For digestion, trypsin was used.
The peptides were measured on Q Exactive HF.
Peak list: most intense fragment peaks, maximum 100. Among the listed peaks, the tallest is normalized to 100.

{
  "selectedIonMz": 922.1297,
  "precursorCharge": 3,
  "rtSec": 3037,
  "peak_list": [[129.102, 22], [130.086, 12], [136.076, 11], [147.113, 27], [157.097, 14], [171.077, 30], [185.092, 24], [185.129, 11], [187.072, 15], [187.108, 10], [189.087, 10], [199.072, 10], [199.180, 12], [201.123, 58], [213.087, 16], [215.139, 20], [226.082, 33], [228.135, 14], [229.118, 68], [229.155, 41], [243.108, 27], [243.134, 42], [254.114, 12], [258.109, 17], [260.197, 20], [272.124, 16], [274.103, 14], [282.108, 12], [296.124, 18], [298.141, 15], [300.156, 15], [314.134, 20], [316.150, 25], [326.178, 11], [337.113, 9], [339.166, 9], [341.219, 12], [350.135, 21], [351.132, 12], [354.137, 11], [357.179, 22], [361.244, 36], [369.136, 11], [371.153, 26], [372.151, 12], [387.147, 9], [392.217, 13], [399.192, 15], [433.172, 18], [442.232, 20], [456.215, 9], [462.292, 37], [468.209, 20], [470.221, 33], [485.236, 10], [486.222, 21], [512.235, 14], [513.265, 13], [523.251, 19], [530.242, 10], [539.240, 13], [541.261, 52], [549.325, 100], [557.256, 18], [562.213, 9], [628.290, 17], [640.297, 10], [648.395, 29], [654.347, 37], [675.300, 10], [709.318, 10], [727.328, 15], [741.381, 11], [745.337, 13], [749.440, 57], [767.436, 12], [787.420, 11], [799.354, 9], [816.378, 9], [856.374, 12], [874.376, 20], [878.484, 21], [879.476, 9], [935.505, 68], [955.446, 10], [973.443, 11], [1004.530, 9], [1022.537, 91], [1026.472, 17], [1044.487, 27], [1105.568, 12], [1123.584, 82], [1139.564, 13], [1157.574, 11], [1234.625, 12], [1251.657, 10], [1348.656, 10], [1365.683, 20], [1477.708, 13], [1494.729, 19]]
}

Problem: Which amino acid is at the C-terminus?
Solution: Lysine (K)

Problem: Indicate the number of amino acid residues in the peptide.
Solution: A total of 27 residues.

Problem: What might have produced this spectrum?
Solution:
  VESTSPSEGVAIIENQTSGQ[Deamidated]TVSTTLK: 98%

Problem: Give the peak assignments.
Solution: y(1) (147.113) | y(2) (260.197) | y(3) (361.244) | y(4) (462.292) | y(5) (549.325) | y(6) (648.395) | y(7) (749.440) | y(8) (878.484) | y(9) (935.505) | y(10) (1022.537) | y(11) (1123.584) | y(13) (1365.683) | y(14) (1494.729) | b(2) (229.118) | b(3) (316.150) | b(9) (874.376) | b(10) (973.443) | b(11) (1044.487) | b(12) (1157.574) | y(1)-H2O (129.102) | y(1)-NH3 (130.086) | y(10)-H2O (1004.530) | y(11)-H2O (1105.568) | y(12)-NH3 (1234.625) | y(13)-NH3 (1348.656) | y(14)-NH3 (1477.708) | b(3)-H2O (298.141) | b(4)-H2O (399.192) | b(5)-H2O (486.222) | b(8)-H2O (799.354) | b(9)-H2O (856.374) | b(10)-H2O (955.446) | b(11)-H2O (1026.472) | b(12)-H2O (1139.564) | a(2) (201.123) | GV internal (157.097) | ST-H2O internal (171.077) | SP internal (185.092) | AI internal (185.129) | EG internal (187.072) | VS internal (187.108) | ST internal (189.087) | TL internal (215.139) | GVA internal (228.135) | NQ internal (243.108) | IE internal (243.134) | SPS-H2O internal (254.114) | SPS internal (272.124) | SEG internal (274.103) | PSE-H2O internal (296.124) | PSE internal (314.134) | IEN-H2O internal (339.166) | GVAI internal (341.219) | IEN internal (357.179) | ENQ internal (372.151) | PSEGV internal (470.221) | IENQ internal (485.236) | PSEGVA internal (541.261)